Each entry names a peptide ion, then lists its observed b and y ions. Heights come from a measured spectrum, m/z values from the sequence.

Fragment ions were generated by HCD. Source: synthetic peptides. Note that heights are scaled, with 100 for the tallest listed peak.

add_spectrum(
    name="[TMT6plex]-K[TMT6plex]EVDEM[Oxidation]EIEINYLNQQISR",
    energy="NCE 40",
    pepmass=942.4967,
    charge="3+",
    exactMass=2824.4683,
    msms={175.1190: (23, "y(1)"), 262.1510: (11, "y(2)"), 294.2177: (4, "b(1)^2"), 358.7390: (23, "b(2)^2"), 375.2350: (5, "y(3)"), 408.2732: (10, "b(3)^2"), 465.7867: (100, "b(4)^2"), 503.2936: (6, "y(4)"), 530.3080: (56, "b(5)^2"), 587.4281: (8, "b(1)"), 603.8257: (9, "b(6)^2"), 631.3522: (6, "y(5)"), 668.3470: (14, "b(7)^2"), 716.4707: (10, "b(2)"), 724.8890: (5, "b(8)^2"), 745.3951: (16, "y(6)"), 789.4103: (6, "b(9)^2"), 815.5391: (4, "b(3)"), 858.4792: (15, "y(7)"), 930.5660: (24, "b(4)"), 1021.5425: (11, "y(8)"), 1059.6086: (11, "b(5)"), 1135.5854: (24, "y(9)"), 1248.6696: (16, "y(10)"), 1377.7122: (15, "y(11)"), 1490.7961: (4, "y(12)"), 1619.8387: (2, "y(13)")}
)

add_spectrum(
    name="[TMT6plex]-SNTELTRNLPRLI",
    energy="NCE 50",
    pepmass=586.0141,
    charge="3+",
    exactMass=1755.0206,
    msms={132.1019: (14, "y(1)"), 245.1860: (9, "y(2)"), 317.2022: (44, "b(1)"), 401.2871: (7, "y(3)"), 431.2452: (75, "b(2)"), 491.8115: (9, "y(8)^2"), 498.3398: (56, "y(4)"), 516.2878: (37, "b(7)^2"), 532.2928: (81, "b(3)"), 573.3093: (47, "b(8)^2"), 611.4239: (20, "y(5)"), 629.8513: (6, "b(9)^2"), 661.3354: (100, "b(4)"), 678.3777: (8, "b(10)^2"), 725.4669: (16, "y(6)"), 774.4195: (20, "b(5)"), 875.4672: (6, "b(6)")}
)

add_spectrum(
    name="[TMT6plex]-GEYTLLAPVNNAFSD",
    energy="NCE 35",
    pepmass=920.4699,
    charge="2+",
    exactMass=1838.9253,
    msms={134.0448: (1, "y(1)"), 221.0768: (9, "y(2)"), 287.1917: (2, "b(1)"), 368.1452: (4, "y(3)"), 416.2343: (11, "b(2)"), 579.2976: (10, "b(3)"), 680.3453: (47, "b(4)"), 793.4293: (79, "b(5)"), 863.3893: (4, "y(8)"), 906.5134: (94, "b(6)"), 977.5505: (100, "b(7)"), 1074.6033: (2, "b(8)"), 1173.6716: (5, "b(9)"), 1287.7146: (2, "b(10)")}
)

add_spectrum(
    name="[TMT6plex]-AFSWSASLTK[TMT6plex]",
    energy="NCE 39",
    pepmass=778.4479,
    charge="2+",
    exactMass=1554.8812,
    msms={301.2073: (100, "b(1)"), 376.2757: (65, "y(1)"), 448.2757: (63, "b(2)"), 477.3234: (56, "y(2)"), 535.3077: (67, "b(3)"), 590.4075: (27, "y(3)"), 677.4395: (46, "y(4)"), 721.3871: (27, "b(4)"), 748.4766: (34, "y(5)"), 808.4191: (39, "b(5)"), 835.5087: (49, "y(6)"), 879.4562: (24, "b(6)"), 966.4882: (27, "b(7)"), 1021.5880: (19, "y(7)"), 1079.5723: (13, "b(8)"), 1108.6200: (24, "y(8)"), 1180.6200: (7, "b(9)"), 1255.6884: (17, "y(9)")}
)

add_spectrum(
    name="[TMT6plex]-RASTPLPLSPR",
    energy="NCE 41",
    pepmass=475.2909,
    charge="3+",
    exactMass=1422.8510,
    msms={175.1190: (18, "y(1)"), 193.6393: (11, "b(1)^2"), 229.1579: (3, "b(2)^2"), 272.1717: (16, "y(2)"), 272.6739: (7, "b(3)^2"), 285.1739: (9, "y(5)^2"), 323.1977: (13, "b(4)^2"), 359.2037: (21, "y(3)"), 371.7241: (16, "b(5)^2"), 386.2713: (4, "b(1)"), 428.2661: (24, "b(6)^2"), 457.3084: (2, "b(2)"), 472.2878: (25, "y(4)"), 476.7925: (8, "b(7)^2"), 533.3345: (4, "b(8)^2"), 544.3405: (3, "b(3)"), 569.3406: (100, "y(5)"), 625.3770: (1, "b(10)^2"), 645.3881: (9, "b(4)"), 682.4246: (8, "y(6)"), 742.4409: (2, "b(5)"), 779.4774: (11, "y(7)"), 855.5250: (7, "b(6)"), 1038.5942: (1, "y(10)")}
)

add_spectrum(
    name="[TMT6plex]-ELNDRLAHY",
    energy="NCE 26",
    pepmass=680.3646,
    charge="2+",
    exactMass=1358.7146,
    msms={319.1401: (12, "y(2)"), 359.2128: (11, "b(1)"), 390.1772: (3, "y(3)"), 472.2969: (4, "b(2)"), 485.7796: (4, "b(6)^2"), 503.2613: (3, "y(4)"), 521.2982: (8, "b(7)^2"), 586.3398: (4, "b(3)"), 589.8276: (100, "b(8)^2"), 659.3624: (40, "y(5)"), 701.3668: (37, "b(4)"), 774.3893: (3, "y(6)"), 857.4678: (4, "b(5)"), 888.4323: (6, "y(7)"), 1001.5163: (16, "y(8)"), 1041.5890: (6, "b(7)")}
)

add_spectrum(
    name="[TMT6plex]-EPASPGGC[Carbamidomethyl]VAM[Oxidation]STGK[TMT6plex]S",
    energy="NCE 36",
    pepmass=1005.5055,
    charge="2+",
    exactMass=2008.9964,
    msms={359.2128: (100, "b(1)"), 456.2656: (8, "b(2)"), 463.3078: (6, "y(2)"), 520.3292: (19, "y(3)"), 527.3027: (24, "b(3)"), 614.3347: (54, "b(4)"), 621.3769: (13, "y(4)"), 698.8417: (16, "y(12)^2"), 708.4089: (33, "y(5)"), 742.3577: (4, "y(13)^2"), 768.4089: (2, "b(6)"), 825.4304: (3, "b(7)"), 826.4027: (8, "y(15)^2"), 855.4443: (4, "y(6)"), 926.4814: (8, "y(7)"), 952.9841: (5, "b(15)^2"), 985.4611: (8, "b(8)"), 1025.5498: (2, "y(8)"), 1084.5294: (4, "b(9)"), 1155.5665: (7, "b(10)"), 1396.6761: (5, "y(12)"), 1483.7083: (2, "y(13)"), 1651.7981: (2, "y(15)")}
)

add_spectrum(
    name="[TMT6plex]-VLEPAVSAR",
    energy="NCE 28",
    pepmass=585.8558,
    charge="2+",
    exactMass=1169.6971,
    msms={175.1190: (29, "y(1)"), 329.2386: (49, "b(1)"), 442.3227: (17, "b(2)"), 503.2936: (4, "y(5)"), 571.3653: (100, "b(3)"), 600.3464: (93, "y(6)"), 729.3890: (12, "y(7)"), 739.4551: (24, "b(5)"), 838.5236: (20, "b(6)"), 842.4730: (58, "y(8)"), 925.5556: (10, "b(7)"), 996.5927: (11, "b(8)")}
)

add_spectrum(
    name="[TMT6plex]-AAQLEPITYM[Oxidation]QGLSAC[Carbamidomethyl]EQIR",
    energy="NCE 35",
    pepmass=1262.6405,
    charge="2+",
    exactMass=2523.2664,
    msms={175.1190: (13, "y(1)"), 288.2030: (3, "y(2)"), 301.2073: (28, "b(1)"), 372.2444: (29, "b(2)"), 416.2616: (9, "y(3)"), 500.3030: (70, "b(3)"), 545.3042: (4, "y(4)"), 613.3871: (44, "b(4)"), 705.3348: (6, "y(5)"), 742.4297: (100, "b(5)"), 776.3719: (8, "y(6)"), 839.4824: (9, "b(6)"), 863.4040: (12, "y(7)"), 952.5665: (17, "b(7)"), 976.4880: (2, "y(8)"), 1033.5095: (15, "y(9)"), 1053.6141: (10, "b(8)"), 1161.5681: (10, "y(10)"), 1216.6775: (7, "b(9)"), 1308.6035: (3, "y(11)"), 1572.7145: (3, "y(13)"), 1782.8513: (8, "y(15)")}
)

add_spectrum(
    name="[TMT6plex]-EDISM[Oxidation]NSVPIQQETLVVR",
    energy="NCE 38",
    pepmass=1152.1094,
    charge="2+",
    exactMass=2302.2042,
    msms={175.1190: (24, "y(1)"), 274.1874: (5, "y(2)"), 359.2128: (21, "b(1)"), 373.2558: (5, "y(3)"), 474.2397: (100, "b(2)"), 486.3398: (5, "y(4)"), 587.3238: (17, "b(3)"), 674.3558: (19, "b(4)"), 716.4301: (2, "y(6)"), 821.3912: (2, "b(5)"), 844.4887: (4, "y(7)"), 935.4341: (2, "b(6)"), 972.5472: (5, "y(8)"), 1022.4662: (5, "b(7)"), 1121.5345: (5, "b(8)"), 1182.6841: (33, "y(10)"), 1281.7526: (4, "y(11)"), 1368.7845: (3, "y(12)"), 1482.8275: (3, "y(13)")}
)

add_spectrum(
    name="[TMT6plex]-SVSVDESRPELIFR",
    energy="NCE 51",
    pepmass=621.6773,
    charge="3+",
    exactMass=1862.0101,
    msms={175.1190: (100, "y(1)"), 317.2022: (68, "b(1)"), 322.1874: (20, "y(2)"), 339.2027: (2, "y(5)^2"), 387.7291: (2, "y(6)^2"), 416.2707: (50, "b(2)"), 435.2714: (14, "y(3)"), 503.3027: (73, "b(3)"), 509.2956: (4, "y(8)^2"), 545.2905: (5, "b(8)^2"), 548.3555: (27, "y(4)"), 573.8170: (2, "y(9)^2"), 593.8169: (2, "b(9)^2"), 602.3711: (15, "b(4)"), 658.3382: (9, "b(10)^2"), 677.3981: (13, "y(5)"), 717.3980: (52, "b(5)"), 774.4509: (38, "y(6)"), 846.4406: (9, "b(6)"), 933.4727: (4, "b(7)")}
)

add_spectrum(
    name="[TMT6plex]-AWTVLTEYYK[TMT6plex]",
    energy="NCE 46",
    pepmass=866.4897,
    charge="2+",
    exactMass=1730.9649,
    msms={301.2073: (100, "b(1)"), 376.2757: (42, "y(1)"), 487.2866: (52, "b(2)"), 539.3391: (21, "y(2)"), 588.3343: (63, "b(3)"), 687.4027: (29, "b(4)"), 702.4024: (9, "y(3)"), 800.4868: (14, "b(5)"), 831.4450: (3, "y(4)"), 901.5345: (5, "b(6)"), 932.4927: (4, "y(5)")}
)

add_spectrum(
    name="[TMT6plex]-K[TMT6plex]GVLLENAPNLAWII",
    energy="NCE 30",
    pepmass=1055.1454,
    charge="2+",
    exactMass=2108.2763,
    msms={245.1860: (2, "y(2)"), 431.2653: (1, "y(3)"), 587.4281: (3, "b(1)"), 606.8895: (6, "b(7)^2"), 642.4080: (25, "b(8)^2"), 690.9344: (2, "b(9)^2"), 743.5180: (2, "b(3)"), 747.9559: (30, "b(10)^2"), 804.4979: (51, "b(11)^2"), 826.4822: (4, "y(7)"), 840.0164: (100, "b(12)^2"), 856.6021: (2, "b(4)"), 933.0561: (18, "b(13)^2"), 969.6861: (3, "b(5)"), 989.5981: (8, "b(14)^2"), 1098.7288: (3, "b(6)"), 1212.7716: (4, "b(7)"), 1283.8087: (11, "b(8)"), 1679.0256: (1, "b(12)")}
)

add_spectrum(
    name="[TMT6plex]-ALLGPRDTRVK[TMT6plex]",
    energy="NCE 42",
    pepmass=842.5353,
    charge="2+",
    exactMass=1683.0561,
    msms={301.2073: (74, "b(1)"), 376.2757: (39, "y(1)"), 414.2914: (63, "b(2)"), 475.3441: (16, "y(2)"), 527.3754: (32, "b(3)"), 584.3969: (18, "b(4)"), 605.3669: (11, "b(9)^2"), 631.4453: (4, "y(3)"), 732.4929: (100, "y(4)"), 837.5508: (8, "b(6)"), 847.5199: (5, "y(5)"), 952.5778: (34, "b(7)"), 1209.7266: (4, "b(9)")}
)